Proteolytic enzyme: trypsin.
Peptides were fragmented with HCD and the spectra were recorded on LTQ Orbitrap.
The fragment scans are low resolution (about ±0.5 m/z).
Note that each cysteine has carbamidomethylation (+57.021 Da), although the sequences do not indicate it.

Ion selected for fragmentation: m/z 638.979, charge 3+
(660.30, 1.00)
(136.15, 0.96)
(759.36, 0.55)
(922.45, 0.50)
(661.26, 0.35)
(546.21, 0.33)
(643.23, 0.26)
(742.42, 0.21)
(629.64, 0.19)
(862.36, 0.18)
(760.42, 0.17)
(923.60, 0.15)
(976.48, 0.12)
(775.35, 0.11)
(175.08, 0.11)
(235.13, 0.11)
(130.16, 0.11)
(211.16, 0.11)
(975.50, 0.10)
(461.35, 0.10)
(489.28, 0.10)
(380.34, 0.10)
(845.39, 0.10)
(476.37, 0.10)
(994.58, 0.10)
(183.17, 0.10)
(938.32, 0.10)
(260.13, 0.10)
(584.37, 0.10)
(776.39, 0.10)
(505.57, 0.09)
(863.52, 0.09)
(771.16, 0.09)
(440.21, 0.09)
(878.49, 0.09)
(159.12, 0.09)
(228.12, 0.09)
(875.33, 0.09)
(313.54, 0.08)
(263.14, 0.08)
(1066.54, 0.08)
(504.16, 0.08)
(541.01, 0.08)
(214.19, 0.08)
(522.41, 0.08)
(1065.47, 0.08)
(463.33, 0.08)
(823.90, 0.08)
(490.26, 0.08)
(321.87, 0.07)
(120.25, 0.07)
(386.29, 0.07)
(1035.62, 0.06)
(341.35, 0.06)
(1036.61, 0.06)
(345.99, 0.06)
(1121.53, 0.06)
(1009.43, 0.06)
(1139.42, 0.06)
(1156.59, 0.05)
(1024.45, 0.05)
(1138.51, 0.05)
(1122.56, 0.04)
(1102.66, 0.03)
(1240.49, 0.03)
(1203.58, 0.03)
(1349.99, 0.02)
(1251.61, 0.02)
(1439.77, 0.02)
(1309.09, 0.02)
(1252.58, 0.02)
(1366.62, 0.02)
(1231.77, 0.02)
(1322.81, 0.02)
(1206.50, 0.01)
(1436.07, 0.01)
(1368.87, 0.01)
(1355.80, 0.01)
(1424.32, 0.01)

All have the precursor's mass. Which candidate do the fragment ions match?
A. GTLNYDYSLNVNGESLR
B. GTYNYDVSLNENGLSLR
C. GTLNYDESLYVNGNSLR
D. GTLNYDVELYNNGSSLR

C

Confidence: very high
Marked peaks: {"136.15": "Imm-Y", "159.12": "b2", "175.08": "y1", "380.34": "y7^2+", "386.29": "b4", "489.28": "y4", "546.21": "y5", "643.23": "y6-NH3", "660.30": "y6", "661.26": "y6 isotope", "742.42": "y7-NH3", "759.36": "y7", "760.42": "y7 isotope", "771.16": "b14^2+", "775.35": "b7-H2O", "862.36": "b8-H2O or b16-H2O^2+", "922.45": "y8", "923.60": "y8 isotope", "1035.62": "y9", "1138.51": "b10-H2O", "1139.42": "b10-NH3", "1156.59": "b10", "1251.61": "y11", "1252.58": "y11 isotope", "1366.62": "y12"}